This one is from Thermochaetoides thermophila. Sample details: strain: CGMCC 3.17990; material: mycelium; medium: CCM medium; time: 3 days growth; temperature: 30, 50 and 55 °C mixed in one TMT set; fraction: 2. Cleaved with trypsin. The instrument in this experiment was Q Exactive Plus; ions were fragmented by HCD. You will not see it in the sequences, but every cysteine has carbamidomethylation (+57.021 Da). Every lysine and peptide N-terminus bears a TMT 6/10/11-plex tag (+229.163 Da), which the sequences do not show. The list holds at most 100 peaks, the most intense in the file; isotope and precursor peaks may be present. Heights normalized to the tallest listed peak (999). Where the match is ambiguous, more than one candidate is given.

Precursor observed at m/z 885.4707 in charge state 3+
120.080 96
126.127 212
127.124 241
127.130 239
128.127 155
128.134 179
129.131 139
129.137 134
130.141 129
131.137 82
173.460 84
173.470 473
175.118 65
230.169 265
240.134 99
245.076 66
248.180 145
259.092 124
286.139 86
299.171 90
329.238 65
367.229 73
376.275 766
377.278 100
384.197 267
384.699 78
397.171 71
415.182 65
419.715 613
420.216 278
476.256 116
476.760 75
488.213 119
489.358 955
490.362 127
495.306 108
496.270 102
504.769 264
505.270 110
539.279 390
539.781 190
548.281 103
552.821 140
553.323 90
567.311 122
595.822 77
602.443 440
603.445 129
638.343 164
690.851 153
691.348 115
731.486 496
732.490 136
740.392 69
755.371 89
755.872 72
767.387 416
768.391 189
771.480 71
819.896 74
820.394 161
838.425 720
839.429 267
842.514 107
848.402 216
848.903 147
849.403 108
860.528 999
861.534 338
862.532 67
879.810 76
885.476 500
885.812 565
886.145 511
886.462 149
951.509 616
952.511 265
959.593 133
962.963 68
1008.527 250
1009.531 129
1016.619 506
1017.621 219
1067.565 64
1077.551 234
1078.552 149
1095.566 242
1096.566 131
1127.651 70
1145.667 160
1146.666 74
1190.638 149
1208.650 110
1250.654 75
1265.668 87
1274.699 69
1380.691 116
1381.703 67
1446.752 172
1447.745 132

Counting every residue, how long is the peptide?
It has 21 residues.

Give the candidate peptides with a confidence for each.
HEAAEALGSLGDEEGVEEILK
Certainty: near certain, 99%

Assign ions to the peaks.
- y1, 376.275
- y2, 489.358
- y3, 602.443
- y4, 731.486
- y5, 860.528
- y6, 959.593
- y7, 1016.619
- y8, 1145.667
- y9, 1274.699
- y11, 1446.752
- b1, 367.229
- b2, 496.270
- b3, 567.311
- b4, 638.343
- b5, 767.387
- b5++, 384.197
- b6, 838.425
- b6++, 419.715
- b7, 951.509
- b7++, 476.256
- b8, 1008.527
- b8++, 504.769
- b9, 1095.566
- b9++, 548.281
- b10, 1208.650
- b11, 1265.668
- b12, 1380.691
- b12++, 690.851
- b13++, 755.371
- b14++, 819.896
- b15++, 848.402
- y5-H2O, 842.514
- y8-H2O, 1127.651
- b9-H2O, 1077.551
- b9-H2O++, 539.279
- b10-H2O, 1190.638
- b10-H2O++, 595.822
- a9, 1067.565
- int(DE), 245.076
- int(EE), 259.092
- int(LGD), 286.139
- int(LGDE), 415.182
- intact tag, 230.169
- reporter ion, 126.127
- reporter ion, 127.124
- reporter ion, 127.130
- reporter ion, 128.127
- reporter ion, 128.134
- reporter ion, 129.131
- reporter ion, 129.137
- reporter ion, 130.141
- reporter ion, 131.137
- y1 isotope, 377.278
- b5++ isotope, 384.699
- b6++ isotope, 420.216
- b7++ isotope, 476.760
- y2 isotope, 490.362
- b8++ isotope, 505.270
- b9-H2O++ isotope, 539.781
- y3 isotope, 603.445
- b12++ isotope, 691.348
- y4 isotope, 732.490
- b13++ isotope, 755.872
- b5 isotope, 768.391
- b6 isotope, 839.429
- b15++ isotope, 848.903
- b15++ 2nd isotope, 849.403
- y5 isotope, 861.534
- y5 2nd isotope, 862.532
- b7 isotope, 952.511
- b8 isotope, 1009.531
- y7 isotope, 1017.621
- b9-H2O isotope, 1078.552
- b9 isotope, 1096.566
- y8 isotope, 1146.666
- b12 isotope, 1381.703
- y11 isotope, 1447.745

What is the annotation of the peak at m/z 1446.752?
m/z 1446.752 = y11; the last 11 residues (GDEEGVEEILK), charge 1+.

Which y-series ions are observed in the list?
y1, y2, y3, y4, y5, y6, y7, y8, y9 and y11.